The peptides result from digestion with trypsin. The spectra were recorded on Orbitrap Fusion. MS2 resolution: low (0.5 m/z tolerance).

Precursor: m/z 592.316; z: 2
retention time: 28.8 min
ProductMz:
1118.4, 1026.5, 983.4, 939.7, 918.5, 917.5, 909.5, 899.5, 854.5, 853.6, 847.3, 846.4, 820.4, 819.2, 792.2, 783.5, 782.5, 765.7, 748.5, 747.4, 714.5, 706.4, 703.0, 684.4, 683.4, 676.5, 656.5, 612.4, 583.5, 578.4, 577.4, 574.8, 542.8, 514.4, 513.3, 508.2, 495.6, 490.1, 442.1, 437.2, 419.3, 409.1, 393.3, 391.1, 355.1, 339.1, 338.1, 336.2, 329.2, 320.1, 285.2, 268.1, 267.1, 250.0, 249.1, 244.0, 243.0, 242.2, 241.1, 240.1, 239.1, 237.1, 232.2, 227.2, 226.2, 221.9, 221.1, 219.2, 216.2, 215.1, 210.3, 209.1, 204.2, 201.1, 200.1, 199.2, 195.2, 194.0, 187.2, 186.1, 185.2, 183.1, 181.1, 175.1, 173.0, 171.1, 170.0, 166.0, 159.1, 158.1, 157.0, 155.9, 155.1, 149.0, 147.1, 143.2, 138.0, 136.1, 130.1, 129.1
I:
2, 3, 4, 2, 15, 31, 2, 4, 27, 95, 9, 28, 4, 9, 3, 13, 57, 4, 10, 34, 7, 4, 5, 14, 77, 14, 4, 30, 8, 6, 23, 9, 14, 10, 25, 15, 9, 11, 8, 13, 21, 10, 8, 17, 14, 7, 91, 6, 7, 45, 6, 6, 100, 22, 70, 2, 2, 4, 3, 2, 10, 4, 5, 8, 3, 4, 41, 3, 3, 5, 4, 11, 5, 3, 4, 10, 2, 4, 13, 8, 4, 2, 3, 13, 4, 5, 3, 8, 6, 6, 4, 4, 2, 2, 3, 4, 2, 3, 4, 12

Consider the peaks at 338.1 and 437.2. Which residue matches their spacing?
Peak-to-peak difference 99.1; matches valine (V), residue mass 99.1.

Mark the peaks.
267.1 = b2; 338.1 = b3; 249.1 = b2-H2O; 320.1 = b3-H2O; 747.4 = y7; 917.5 = y9; 846.4 = y8; 577.4 = y5; 419.3 = b4-H2O; 508.2 = b5; 918.5 = y9 iso1; 676.5 = y6; 175.1 = y1; 437.2 = b4; 239.1 = a2; 409.1 = a4; 748.5 = y7 iso1; 847.3 = y8 iso1; 583.5 = parent-H2O²⁺; 393.3 = y3; 578.4 = y5 iso1; 158.1 = y1-NH3; 899.5 = y9-H2O

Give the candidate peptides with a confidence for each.
EHAVAVALAM[Oxidation]R [high, 99%]

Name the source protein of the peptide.
Adenylosuccinate lyase (purB, A0R4I6), residues 395 to 405.

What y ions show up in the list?
y1, y3, y5, y6, y7, y8 and y9.